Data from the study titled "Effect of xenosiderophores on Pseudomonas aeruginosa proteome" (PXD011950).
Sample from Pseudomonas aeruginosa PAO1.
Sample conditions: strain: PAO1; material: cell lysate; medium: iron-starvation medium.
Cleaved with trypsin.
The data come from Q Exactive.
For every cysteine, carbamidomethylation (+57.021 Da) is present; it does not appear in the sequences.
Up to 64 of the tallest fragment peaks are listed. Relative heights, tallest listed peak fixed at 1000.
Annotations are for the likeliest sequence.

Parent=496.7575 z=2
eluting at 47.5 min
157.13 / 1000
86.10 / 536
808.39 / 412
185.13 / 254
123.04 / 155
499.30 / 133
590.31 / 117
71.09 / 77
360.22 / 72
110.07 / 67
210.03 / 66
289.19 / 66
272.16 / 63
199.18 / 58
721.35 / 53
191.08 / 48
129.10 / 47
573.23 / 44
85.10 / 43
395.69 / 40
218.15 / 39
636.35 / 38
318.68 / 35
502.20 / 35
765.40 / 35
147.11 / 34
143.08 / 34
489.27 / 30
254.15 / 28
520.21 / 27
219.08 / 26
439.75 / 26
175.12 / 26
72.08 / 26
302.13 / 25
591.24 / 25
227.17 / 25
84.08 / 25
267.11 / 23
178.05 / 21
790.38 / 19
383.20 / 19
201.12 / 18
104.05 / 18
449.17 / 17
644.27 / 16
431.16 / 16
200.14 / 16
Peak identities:
- 84.08: immonium K-NH3
- 86.10: immonium L/I
- 104.05: immonium M
- 129.10: y1-H2O
- 143.08: AA internal
- 147.11: y1
- 157.13: a2
- 185.13: b2
- 191.08: SM-CO internal
- 200.14: y2-H2O
- 201.12: y2-NH3
- 218.15: y2
- 219.08: SM internal
- 254.15: b3-H2O
- 272.16: b3
- 289.19: y3
- 302.13: TEA internal
- 360.22: y4
- 395.69: y8-H2O++
- 449.17: SMTE internal
- 489.27: y5
- 590.31: y6
- 721.35: y7
- 790.38: y8-H2O
- 808.39: y8
Best hit: AISMTEAAAK (confident)
PTMs: none | Elemental formula: C41H73N11O15S | Mass error: -0.4 ppm | Cleavages seen: 8 of 9